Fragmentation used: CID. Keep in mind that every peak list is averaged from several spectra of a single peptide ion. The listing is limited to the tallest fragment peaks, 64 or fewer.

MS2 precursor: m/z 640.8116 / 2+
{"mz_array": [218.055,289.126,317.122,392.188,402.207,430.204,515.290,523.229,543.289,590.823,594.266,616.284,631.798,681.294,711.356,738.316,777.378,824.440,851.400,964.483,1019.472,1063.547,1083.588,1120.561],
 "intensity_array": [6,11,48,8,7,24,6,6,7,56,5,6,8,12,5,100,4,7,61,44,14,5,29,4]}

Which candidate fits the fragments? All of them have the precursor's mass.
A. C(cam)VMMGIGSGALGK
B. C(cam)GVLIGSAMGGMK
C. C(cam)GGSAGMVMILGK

C(cam)GVLIGSAMGGMK (B). Ion matches (b and y): 1 for A, 13 for B and 3 for C.

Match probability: 99%
Interpreted peaks:
218.055 b2+
289.126 a3+
317.122 b3+
392.188 y4+
402.207 a4+
430.204 b4+
515.290 a5+
523.229 y5+
543.289 b5+
594.266 y6+
631.798 p-H2O++
681.294 y7+
738.316 y8+
851.400 y9+
964.483 y10+
1063.547 y11+
1120.561 y12+